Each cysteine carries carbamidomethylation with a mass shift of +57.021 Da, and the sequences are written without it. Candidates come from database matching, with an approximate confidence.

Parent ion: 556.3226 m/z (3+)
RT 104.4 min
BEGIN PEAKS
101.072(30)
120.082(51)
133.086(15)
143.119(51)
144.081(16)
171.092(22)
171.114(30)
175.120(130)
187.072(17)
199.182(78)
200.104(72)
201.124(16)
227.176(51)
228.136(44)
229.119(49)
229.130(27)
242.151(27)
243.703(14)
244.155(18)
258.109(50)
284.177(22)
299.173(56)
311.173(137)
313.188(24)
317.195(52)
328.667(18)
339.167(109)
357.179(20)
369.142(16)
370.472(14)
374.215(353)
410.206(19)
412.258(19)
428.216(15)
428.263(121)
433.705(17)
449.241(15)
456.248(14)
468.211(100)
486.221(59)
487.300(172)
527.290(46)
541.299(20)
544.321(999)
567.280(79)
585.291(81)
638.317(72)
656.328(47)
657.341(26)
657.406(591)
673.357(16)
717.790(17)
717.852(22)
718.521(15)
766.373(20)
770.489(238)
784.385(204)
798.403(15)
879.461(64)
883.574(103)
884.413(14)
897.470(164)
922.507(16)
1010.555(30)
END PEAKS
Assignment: EGAVEVAQLLLGLGAAR
Confidence in the match: confident
Modifications: none; Theoretical neutral mass: 1665.9414 Da; Explained intensity: 87%; Bond coverage: 14 of 16; Taxon: Homo sapiens; Order not fixed by the main ion series: E1-G2
Annotated peaks: y6 = 544.32 | y7 = 657.41 | y4 = 374.22 | y8 = 770.49 | b8 = 784.39 | y5 = 487.30 | b9 = 897.47 | y1 = 175.12 | b4-H2O = 339.17 | y9 = 883.57 | b5-H2O = 468.21 | b6 = 585.29 | b6-H2O = 567.28 | int LL-CO = 199.18 | b7-H2O = 638.32 | int AQ = 200.10 | b9-H2O = 879.46 | b5 = 486.22 | int VAQ = 299.17 | y3 = 317.20 | int AV-CO = 143.12 | int LL = 227.18 | b3 = 258.11 | int VE = 229.12 | b7 = 656.33 | y6-NH3 = 527.29 | int GAV = 228.14 | Q immonium = 101.07 | b10 = 1010.56 | int AV = 171.11 | y2-NH3 = 229.13 | int QL = 242.15 | int AQL = 313.19 | b4 = 357.18 | b8-H2O = 766.37 | int VAQL = 412.26 | y5 2+ = 244.16 | b2 = 187.07 | int VE-CO = 201.12 | int EVAQ = 428.22

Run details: The sample under study is from Homo sapiens. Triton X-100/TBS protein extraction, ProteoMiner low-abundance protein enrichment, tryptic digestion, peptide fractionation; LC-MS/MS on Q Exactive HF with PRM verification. The protein sample was treated with trypsin for digestion. The experiment used HCD for fragmentation.